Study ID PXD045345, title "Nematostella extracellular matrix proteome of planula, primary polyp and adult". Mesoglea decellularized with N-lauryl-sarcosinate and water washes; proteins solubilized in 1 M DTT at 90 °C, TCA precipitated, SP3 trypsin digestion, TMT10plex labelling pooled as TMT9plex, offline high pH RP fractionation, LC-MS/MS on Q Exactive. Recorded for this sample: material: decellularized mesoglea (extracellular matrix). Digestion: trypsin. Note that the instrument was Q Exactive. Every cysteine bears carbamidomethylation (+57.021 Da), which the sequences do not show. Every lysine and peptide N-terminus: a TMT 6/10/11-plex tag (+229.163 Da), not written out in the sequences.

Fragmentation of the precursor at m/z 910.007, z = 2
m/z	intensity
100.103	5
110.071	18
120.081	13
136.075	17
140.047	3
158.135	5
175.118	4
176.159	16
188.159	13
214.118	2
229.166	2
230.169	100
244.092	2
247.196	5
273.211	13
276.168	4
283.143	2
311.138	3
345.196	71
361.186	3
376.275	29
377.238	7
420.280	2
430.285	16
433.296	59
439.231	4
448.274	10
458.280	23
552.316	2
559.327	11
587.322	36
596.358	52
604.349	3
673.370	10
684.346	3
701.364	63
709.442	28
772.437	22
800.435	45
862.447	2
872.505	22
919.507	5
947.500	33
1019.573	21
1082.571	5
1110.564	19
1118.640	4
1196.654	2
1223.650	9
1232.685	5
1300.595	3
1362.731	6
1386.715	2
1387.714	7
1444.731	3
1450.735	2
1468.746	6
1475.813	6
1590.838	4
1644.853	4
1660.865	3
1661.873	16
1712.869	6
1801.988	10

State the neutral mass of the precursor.
By the relation M = (m/z − 1.00728) × 2, M is 1817.999 Da.

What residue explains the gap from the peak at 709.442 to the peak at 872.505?
A difference of 163.063 is observed; it matches tyrosine (Y), residue mass 163.063.

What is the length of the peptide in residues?
Residue count: 11.

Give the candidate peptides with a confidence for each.
DLENVFYLYGK
Probability correct: 0.99

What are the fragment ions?
- imm(F), 120.081
- imm(Y), 136.075
- internal-NV, 214.118
- cleaved tag, 230.169
- internal-EN, 244.092
- internal-FY-CO, 283.143
- internal-FY, 311.138
- b1, 345.196
- internal-NVF, 361.186
- y1, 376.275
- a2, 430.285
- y2, 433.296
- b2, 458.280
- a3, 559.327
- b3, 587.322
- y3, 596.358
- a4, 673.370
- b4, 701.364
- y4, 709.442
- a5, 772.437
- b5, 800.435
- y5, 872.505
- a6, 919.507
- b6, 947.500
- y6, 1019.573
- a7, 1082.571
- b7, 1110.564
- y7, 1118.640
- b8, 1223.650
- y8, 1232.685
- b9, 1386.715

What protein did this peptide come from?
Uncharacterized protein (NEMVEDRAFT_v1g196990, A7RGY6), residues 21 to 31.

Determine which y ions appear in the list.
y1, y2, y3, y4, y5, y6, y7 and y8.